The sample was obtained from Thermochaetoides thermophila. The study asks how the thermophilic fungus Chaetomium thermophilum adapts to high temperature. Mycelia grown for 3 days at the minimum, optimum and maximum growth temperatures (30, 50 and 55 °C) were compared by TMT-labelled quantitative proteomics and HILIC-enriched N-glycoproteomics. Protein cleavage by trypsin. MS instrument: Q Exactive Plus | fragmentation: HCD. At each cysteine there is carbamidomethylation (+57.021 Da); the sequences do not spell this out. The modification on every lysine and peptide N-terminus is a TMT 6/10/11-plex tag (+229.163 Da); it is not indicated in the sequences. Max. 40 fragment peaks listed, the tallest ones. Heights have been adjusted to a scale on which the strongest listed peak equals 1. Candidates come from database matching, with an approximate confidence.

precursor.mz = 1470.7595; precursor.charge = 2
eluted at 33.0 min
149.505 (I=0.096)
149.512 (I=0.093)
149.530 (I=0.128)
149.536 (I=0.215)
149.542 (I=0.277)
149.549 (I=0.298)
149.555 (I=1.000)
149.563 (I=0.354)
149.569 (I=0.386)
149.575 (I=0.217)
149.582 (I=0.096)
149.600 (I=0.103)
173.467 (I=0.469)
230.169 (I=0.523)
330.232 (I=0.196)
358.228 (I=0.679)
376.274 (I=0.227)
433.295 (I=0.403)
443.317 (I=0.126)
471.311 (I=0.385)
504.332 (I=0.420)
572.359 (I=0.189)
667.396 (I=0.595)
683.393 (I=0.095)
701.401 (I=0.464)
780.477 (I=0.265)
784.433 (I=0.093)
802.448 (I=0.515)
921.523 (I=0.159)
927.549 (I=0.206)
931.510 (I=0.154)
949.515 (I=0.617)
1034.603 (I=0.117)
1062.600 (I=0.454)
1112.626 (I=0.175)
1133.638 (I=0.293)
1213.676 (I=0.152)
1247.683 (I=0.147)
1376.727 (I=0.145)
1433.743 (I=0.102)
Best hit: QITETFIANEGMYTGQFIYAGK (99%)
PTMs: only the fixed ones | Formula: C129[13C]8H208N28[15N]2O39S | Calculated mass: 2939.5145 Da | Precursor error: -3.4 ppm | Explained intensity: 68% | From protein: 60S ribosomal protein L2-like protein (CTHT_0023090, G0S4P8) | Residues: 71-92 | Protein's organism: Chaetomium thermophilum | Precursor neutral mass: 2939.504 Da
Identified fragments: 230.169 is cleaved tag; 330.232 is a1+; 358.228 is b1+; 376.274 is y1+; 433.295 is y2+; 443.317 is a2+; 471.311 is b2+; 504.332 is y3+; 572.359 is b3+; 667.396 is y4+; 683.393 is b4-H2O+; 701.401 is b4+; 780.477 is y5+; 784.433 is b5-H2O+; 802.448 is b5+; 921.523 is a6+; 927.549 is y6+; 931.510 is b6-H2O+; 949.515 is b6+; 1034.603 is a7+; 1062.600 is b7+; 1112.626 is y8+; 1133.638 is b8+; 1213.676 is y9+; 1247.683 is b9+; 1376.727 is b10+; 1433.743 is b11+